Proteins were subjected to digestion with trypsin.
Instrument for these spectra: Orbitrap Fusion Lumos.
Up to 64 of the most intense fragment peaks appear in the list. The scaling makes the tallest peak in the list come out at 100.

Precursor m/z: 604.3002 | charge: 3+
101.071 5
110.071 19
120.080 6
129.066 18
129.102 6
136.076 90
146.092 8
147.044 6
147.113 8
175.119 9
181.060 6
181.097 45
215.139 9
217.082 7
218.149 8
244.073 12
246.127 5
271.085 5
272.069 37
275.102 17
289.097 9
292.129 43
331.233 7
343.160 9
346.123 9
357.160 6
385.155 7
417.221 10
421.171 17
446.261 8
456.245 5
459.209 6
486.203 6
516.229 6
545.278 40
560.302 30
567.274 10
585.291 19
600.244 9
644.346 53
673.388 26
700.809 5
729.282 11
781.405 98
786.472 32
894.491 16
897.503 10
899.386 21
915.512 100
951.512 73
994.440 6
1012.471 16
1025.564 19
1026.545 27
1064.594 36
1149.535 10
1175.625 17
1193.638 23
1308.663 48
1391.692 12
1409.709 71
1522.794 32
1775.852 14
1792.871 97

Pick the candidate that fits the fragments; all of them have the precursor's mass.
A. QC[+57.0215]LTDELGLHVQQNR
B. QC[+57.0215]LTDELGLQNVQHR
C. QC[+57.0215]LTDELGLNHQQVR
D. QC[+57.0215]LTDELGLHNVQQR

A. Matched b and y fragment ions: 13 for A, 10 for B, 10 for C and 11 for D.

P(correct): 99%
Identified fragments: 781.405 = y6 | 951.512 = y8 | 1409.709 = y12 | 644.346 = y5 | 1308.663 = y11 | 545.278 = y4 | 272.069 = b2-NH3 | 1064.594 = y9 | 1522.794 = y13 | 1193.638 = y10 | 899.386 = b8-H2O | 110.071 = imm H | 1175.625 = y10-H2O | 1012.471 = b9-H2O | 894.491 = y7 | 1391.692 = y12-H2O | 729.282 = b6-H2O | 417.221 = y3 | 1149.535 = b10-H2O | 600.244 = b5-H2O | 289.097 = b2 | 346.123 = int. TDE | 175.119 = y1 | 215.139 = int. LT | 217.082 = int. TD | 385.155 = b3-NH3 | 459.209 = int. LTDE | 486.203 = b4-NH3 | 101.071 = a1 | 271.085 = b2-H2O